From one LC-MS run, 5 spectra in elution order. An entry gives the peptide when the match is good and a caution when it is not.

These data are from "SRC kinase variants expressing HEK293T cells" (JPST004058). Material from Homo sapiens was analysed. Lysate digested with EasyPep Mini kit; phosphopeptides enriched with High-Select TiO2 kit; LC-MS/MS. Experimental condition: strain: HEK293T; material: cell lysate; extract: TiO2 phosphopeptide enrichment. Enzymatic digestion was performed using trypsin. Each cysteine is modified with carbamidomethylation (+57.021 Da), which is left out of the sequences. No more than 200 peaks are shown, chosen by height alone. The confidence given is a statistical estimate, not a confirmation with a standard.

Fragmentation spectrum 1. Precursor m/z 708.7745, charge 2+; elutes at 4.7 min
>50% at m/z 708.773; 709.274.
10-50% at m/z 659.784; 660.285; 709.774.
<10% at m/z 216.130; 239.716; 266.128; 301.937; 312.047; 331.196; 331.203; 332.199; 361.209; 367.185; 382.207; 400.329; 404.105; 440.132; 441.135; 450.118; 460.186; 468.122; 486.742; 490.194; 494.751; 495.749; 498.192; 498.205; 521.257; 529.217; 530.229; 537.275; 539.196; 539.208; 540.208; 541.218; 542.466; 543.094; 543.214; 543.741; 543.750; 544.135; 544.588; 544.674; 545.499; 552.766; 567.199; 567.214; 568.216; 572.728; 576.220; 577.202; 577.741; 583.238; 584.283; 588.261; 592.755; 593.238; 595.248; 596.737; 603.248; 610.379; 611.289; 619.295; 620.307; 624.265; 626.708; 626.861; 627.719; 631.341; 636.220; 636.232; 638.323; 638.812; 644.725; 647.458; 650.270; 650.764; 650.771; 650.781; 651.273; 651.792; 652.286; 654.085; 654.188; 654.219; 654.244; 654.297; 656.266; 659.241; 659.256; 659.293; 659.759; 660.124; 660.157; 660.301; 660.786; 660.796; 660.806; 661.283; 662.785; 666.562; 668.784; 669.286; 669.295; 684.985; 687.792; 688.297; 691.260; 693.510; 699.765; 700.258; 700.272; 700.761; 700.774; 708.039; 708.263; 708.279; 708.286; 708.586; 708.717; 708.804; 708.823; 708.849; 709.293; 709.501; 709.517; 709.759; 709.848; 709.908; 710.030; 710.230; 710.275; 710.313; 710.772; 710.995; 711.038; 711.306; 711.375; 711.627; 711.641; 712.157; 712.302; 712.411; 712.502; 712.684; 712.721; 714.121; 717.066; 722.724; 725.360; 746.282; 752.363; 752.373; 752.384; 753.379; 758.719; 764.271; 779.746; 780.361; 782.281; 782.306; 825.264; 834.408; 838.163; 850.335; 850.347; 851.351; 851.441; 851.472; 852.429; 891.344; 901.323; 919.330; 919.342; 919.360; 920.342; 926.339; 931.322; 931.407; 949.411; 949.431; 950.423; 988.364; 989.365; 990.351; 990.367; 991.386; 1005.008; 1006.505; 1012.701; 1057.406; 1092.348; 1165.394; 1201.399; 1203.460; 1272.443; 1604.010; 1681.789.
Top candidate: Y[Phospho]SHVSQHS[Phospho]PSK - secure
Fragment assignments:
216.130	y2-H2O
331.196	y3
440.132	a3
450.118	b3-H2O
468.122	b3
494.751	y9-H3PO4 2+
498.192	y4
537.275	y5-H3PO4
539.196	a4
543.214	b9-H3PO4 2+
543.741	y9 2+
567.199	b4
626.708	b10-H2O 2+
636.220	b5-H2O
654.219	b5
659.784	prec-H3PO4 2+
660.285	prec-H3PO4 2+ 13C
660.786	prec-H3PO4 2+ 13C2
661.283	prec-H3PO4 2+ 13C3
699.765	prec-H2O 2+
700.272	prec-H2O 2+ 13C
700.774	prec-H2O 2+ 13C2
708.773	prec 2+
746.282	y6-NH3
752.373	y7-H3PO4
764.271	b6-H2O
782.281	b6
850.347	y7
851.351	y7 13C
851.441	y8-H3PO4
891.344	a7
901.323	b7-H2O
919.342	b7
920.342	b7 13C
931.407	y8-H2O
949.411	y8
950.423	y8 13C
988.364	b8-H3PO4
989.365	b8-H3PO4 13C
990.367	b8-H3PO4 13C2
1165.394	b9-H2O

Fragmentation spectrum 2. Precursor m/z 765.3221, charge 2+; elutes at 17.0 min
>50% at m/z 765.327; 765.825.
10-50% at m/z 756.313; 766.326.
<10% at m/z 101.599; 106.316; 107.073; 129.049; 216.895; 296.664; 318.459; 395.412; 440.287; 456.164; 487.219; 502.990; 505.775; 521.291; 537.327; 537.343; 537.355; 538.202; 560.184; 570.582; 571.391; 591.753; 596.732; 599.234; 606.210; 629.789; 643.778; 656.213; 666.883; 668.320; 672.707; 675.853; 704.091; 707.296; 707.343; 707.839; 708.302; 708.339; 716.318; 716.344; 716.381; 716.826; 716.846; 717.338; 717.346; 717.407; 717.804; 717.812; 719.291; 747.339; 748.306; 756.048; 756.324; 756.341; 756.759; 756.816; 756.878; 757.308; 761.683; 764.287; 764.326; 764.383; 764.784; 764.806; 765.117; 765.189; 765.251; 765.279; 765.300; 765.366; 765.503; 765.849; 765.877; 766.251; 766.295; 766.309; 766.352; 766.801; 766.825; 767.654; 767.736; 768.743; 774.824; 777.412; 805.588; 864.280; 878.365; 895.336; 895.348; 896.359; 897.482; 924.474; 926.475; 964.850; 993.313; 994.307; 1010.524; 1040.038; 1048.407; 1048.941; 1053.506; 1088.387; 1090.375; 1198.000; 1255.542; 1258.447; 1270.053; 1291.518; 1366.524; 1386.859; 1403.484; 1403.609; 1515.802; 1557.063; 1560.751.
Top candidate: HT[Phospho]SAEEEEPPPVK - favoured; else HTS[Phospho]AEEEEPPPVK - outside chance
Same sequence; the site is what is uncertain.
Fragment assignments for the leading candidate:
440.287	y4
537.343	y5
716.344	prec-H3PO4 2+
716.846	prec-H3PO4 2+ 13C
717.346	prec-H3PO4 2+ 13C2
756.324	prec-H2O 2+
765.327	prec 2+
765.825	prec 2+ 13C
777.412	y7-H2O
864.280	b7
895.348	b8-H3PO4
896.359	b8-H3PO4 13C
924.474	y8
993.313	b8
1053.506	y9
1090.375	b9

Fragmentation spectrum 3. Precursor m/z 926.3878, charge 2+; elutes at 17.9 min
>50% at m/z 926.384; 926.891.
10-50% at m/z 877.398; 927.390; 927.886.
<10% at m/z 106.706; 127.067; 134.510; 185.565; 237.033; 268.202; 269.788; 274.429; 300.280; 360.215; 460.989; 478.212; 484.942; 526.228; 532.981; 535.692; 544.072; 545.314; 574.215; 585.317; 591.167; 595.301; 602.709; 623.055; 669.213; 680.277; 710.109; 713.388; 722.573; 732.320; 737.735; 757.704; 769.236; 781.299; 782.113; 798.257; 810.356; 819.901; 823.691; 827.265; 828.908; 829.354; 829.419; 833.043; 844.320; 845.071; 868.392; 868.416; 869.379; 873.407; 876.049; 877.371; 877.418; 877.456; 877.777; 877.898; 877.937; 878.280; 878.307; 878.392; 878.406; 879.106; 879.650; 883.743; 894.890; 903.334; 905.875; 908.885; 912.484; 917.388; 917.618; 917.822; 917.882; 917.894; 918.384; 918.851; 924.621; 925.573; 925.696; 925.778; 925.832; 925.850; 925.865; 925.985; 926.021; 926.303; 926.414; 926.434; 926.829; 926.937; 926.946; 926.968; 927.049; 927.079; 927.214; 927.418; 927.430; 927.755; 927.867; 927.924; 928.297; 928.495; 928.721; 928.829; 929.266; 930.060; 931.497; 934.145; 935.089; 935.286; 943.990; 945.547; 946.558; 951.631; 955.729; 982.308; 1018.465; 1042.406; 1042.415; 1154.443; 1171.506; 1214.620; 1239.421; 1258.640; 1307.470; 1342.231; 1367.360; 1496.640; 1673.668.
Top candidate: S[Phospho]SARLSQSS[Phospho]QDSSPVR - outside chance; else S[Phospho]SARLSQS[Phospho]SQDSSPVR - outside chance; else SS[Phospho]ARLSQSS[Phospho]QDSSPVR - outside chance; else SS[Phospho]ARLSQS[Phospho]SQDSSPVR - outside chance
Same sequence; the site is what is uncertain.
Fragment assignments for the leading candidate:
545.314	y5
810.356	b7
877.398	prec-H3PO4 2+
917.388	prec-H2O 2+
917.882	prec-H2O 2+ 13C
918.384	prec-H2O 2+ 13C2
926.384	prec 2+
1042.415	y9
1307.470	b11

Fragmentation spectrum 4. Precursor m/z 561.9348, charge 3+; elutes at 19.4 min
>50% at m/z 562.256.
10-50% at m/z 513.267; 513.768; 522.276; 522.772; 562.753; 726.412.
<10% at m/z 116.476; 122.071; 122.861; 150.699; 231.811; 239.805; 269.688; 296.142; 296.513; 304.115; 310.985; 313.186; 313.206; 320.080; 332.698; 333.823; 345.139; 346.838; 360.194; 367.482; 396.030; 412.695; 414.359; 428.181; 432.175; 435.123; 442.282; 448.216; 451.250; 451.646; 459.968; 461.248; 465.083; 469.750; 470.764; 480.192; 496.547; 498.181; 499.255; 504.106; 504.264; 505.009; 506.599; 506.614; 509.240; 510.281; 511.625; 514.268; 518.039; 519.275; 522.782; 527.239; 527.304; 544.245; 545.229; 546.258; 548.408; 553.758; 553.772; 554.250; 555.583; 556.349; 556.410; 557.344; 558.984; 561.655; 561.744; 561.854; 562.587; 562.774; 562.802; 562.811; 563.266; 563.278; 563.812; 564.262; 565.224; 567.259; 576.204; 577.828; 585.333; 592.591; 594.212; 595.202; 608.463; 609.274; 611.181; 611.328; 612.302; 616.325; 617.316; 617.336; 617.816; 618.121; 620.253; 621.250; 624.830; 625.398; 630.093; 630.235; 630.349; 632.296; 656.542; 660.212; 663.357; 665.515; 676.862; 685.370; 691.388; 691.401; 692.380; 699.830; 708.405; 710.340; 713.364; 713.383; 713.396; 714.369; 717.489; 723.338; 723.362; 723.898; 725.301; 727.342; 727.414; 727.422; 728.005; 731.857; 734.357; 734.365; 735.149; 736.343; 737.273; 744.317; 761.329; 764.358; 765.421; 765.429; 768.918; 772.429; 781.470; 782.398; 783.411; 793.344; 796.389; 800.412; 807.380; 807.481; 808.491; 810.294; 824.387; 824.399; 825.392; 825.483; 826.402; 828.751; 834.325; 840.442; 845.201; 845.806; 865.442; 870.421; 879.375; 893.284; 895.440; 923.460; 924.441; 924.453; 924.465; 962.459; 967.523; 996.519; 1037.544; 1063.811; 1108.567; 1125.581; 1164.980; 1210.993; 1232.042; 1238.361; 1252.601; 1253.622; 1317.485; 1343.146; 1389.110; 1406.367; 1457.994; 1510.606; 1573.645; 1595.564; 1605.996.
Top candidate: SESQESLVTS[Phospho]PSKPK - uncertain; else SESQESLVTSPS[Phospho]KPK - outside chance
Same sequence; the site is what is uncertain.
Fragment assignments for the leading candidate:
304.115	b3
313.186	y6-H3PO4 2+
412.695	y7 2+
432.175	b4
553.772	y10-NH3 2+
556.349	y5
577.828	y11-H3PO4 2+
617.816	y11-H2O 2+
630.235	b6-H2O
685.370	y13-H3PO4 2+
723.338	y6
726.412	y7-H3PO4
727.414	y7-H3PO4 13C
734.357	y13 2+
744.317	b7-NH3
761.329	b7
807.380	y7-NH3
824.387	y7
825.392	y7 13C
825.483	y8-H3PO4
826.402	y7 13C2
923.460	y8
924.465	y8 13C
1252.601	y11

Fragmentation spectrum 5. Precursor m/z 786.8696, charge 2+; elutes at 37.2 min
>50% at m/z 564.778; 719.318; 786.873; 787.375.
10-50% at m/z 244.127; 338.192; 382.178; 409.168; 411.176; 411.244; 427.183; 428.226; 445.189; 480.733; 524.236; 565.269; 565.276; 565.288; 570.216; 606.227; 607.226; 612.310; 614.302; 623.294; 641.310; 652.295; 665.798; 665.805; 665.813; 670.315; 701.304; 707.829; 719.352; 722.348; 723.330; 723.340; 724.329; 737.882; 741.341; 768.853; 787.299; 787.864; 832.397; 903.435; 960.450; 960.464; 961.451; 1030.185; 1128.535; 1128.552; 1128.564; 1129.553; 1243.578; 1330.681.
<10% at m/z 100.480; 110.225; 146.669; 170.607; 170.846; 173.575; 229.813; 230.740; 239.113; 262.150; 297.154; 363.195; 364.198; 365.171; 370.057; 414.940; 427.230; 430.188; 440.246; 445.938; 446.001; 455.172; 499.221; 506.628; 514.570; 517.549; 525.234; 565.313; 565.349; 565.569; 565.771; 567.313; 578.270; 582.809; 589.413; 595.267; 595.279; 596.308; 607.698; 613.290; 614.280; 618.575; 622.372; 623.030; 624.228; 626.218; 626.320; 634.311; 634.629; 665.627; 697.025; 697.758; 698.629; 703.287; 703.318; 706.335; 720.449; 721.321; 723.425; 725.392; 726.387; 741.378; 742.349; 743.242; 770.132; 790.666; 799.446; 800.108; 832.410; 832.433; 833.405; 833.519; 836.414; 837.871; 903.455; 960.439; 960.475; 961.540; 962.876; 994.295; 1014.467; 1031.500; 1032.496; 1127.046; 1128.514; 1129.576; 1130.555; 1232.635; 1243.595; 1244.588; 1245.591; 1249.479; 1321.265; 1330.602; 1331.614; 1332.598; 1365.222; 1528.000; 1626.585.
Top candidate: ELSDPAGAIIY[Phospho]TSR - secure
Fragment assignments:
262.150	y2
297.154	int. PAGA
363.195	y3
427.183	b4-H2O
445.189	b4
480.733	y8 2+
524.236	b5-H2O
525.234	b5-H2O 13C
564.778	y10 2+
565.276	y10 2+ 13C
595.267	b6-H2O
606.227	y4
607.226	y4 13C
613.290	b6
652.295	b7-H2O
665.805	y12 2+
670.315	b7
701.304	y5-H2O
719.318	y5
722.348	y13 2+
723.330	b8-H2O
737.882	prec-H3PO4 2+
741.341	b8
742.349	b8 13C
786.873	prec 2+
787.375	prec 2+ 13C
832.397	y6
833.405	y6 13C
836.414	b9-H2O
903.435	y7
960.450	y8
961.451	y8 13C
1014.467	y9-NH3
1031.500	y9
1128.552	y10
1129.553	y10 13C
1130.555	y10 13C2
1243.578	y11
1244.588	y11 13C
1330.602	y12
1331.614	y12 13C